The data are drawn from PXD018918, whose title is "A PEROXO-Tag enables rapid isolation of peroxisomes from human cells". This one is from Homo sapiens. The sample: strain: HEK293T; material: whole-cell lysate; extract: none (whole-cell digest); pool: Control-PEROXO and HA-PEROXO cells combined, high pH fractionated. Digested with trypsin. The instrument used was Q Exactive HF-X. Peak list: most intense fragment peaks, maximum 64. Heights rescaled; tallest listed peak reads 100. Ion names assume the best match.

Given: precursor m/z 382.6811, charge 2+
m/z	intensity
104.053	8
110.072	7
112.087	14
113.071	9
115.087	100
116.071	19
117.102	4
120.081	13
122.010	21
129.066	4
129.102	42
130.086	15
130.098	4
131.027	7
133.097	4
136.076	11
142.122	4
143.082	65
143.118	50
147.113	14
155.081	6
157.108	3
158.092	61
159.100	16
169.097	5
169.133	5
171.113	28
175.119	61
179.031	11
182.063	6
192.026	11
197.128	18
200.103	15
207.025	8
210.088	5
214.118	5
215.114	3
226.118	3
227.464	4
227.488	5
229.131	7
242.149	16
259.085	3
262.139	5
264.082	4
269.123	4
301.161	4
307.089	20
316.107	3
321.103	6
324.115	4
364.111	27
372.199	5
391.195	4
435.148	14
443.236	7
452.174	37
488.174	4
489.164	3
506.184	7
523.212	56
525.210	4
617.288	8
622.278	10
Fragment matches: y1 175.119, y2 324.115, y4 452.174, y5 523.212, y6 622.278, b2 143.082, b3 242.149, y1-18 157.108, y1-17 158.092, y2-17 307.089, y3-17 364.111, y4-17 435.148, y5-17 506.184, a2 115.087, int. AG 129.066, int. AV-28 143.118, int. AV 171.113, int. GC(+45.99)-28 179.031, int. AAG 200.103, int. GC(+45.99) 207.025, immonium R-17 112.087
Candidates:
* AAVAAGC(+45.99)R (prob. 0.95)
Chemical formula: C29H53N11O9S2; Precursor mass error: +1.0 ppm; From protein: Cytosol aminopeptidase (LAP3, P28838); Protein positions: 123-130; Taxon: Homo sapiens; Precursor neutral mass: 763.348 Da; Order taken from the database: A5-G6